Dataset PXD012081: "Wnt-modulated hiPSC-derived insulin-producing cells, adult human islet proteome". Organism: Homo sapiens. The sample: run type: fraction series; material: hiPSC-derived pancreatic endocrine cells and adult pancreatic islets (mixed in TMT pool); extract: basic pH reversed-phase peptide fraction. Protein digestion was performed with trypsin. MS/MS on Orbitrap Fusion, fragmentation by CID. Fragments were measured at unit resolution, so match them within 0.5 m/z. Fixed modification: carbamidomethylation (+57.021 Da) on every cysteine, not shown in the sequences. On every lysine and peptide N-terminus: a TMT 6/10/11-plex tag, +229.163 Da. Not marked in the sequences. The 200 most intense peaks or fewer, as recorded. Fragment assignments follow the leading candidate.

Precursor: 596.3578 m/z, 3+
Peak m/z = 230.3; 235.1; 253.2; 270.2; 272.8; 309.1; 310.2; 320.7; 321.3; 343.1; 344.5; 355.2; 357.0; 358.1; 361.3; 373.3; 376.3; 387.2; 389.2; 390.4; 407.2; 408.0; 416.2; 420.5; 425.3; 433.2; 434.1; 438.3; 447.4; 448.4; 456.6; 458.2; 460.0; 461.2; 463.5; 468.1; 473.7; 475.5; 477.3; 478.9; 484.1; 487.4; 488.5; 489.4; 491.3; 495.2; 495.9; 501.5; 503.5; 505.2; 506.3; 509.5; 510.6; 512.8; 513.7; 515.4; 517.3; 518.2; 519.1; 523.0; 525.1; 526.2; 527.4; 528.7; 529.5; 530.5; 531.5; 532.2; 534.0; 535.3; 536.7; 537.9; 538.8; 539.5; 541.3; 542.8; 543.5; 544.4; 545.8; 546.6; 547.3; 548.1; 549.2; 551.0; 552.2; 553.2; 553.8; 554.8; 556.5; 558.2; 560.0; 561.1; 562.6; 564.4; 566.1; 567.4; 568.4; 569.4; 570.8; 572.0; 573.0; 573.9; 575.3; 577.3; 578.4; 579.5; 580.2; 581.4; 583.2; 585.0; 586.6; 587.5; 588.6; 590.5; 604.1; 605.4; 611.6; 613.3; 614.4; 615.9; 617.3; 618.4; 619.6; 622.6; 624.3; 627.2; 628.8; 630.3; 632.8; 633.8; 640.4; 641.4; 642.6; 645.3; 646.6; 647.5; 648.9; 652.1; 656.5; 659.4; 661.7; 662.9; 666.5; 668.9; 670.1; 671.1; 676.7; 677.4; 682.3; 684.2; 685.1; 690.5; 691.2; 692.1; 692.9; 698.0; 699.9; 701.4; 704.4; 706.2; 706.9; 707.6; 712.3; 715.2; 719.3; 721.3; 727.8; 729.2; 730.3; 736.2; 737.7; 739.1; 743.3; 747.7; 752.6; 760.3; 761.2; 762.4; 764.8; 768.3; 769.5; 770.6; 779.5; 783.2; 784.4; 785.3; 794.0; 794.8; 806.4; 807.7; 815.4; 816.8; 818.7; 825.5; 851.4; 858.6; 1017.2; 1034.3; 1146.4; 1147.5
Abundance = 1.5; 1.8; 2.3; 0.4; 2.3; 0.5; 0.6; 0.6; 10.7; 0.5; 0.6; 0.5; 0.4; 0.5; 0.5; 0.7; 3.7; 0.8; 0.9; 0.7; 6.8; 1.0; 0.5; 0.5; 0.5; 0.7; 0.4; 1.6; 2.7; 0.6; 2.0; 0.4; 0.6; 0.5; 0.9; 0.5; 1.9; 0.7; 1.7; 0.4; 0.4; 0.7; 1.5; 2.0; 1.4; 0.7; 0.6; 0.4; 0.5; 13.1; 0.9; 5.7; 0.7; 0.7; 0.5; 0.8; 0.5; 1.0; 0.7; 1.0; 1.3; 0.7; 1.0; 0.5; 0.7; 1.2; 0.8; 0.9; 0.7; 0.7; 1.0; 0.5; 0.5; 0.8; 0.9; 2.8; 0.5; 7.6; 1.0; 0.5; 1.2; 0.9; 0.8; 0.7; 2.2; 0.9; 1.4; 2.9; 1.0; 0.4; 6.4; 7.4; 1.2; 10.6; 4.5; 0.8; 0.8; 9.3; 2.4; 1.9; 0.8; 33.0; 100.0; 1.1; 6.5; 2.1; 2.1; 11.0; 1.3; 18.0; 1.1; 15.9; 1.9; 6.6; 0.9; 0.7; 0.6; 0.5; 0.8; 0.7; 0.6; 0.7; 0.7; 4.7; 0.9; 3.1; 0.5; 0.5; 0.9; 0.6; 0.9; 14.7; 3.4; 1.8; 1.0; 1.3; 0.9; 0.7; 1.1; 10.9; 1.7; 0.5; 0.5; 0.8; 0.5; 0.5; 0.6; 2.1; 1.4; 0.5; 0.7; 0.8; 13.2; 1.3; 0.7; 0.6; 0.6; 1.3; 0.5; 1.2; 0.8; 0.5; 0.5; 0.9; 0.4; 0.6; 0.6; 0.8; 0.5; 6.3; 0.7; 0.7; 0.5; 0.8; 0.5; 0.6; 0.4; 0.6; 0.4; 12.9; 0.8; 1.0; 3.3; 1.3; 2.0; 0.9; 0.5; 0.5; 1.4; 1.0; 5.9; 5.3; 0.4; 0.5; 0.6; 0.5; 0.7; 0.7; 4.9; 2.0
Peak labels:
376.3: y1+
447.4: y2+
544.4: y3+
272.8: y3++
641.4: y4+
321.3: y4++
580.2: b3+
677.4: b4+
509.5: b8++
1146.4: b9+
573.9: b9++
622.6: b10++
659.4: b4-H2O+
552.2: a3+
590.5: prec-H2O+++
448.4: y2+ M+1
1147.5: b9+ M+1
Peptide: RPPPPTAAEPPAK
Certainty: secure, 99%
Calculated monoisotopic mass: 1786.0507 Da
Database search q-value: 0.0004
Organism: Homo sapiens
Stretches of unproven order: R1-P3, P5-A8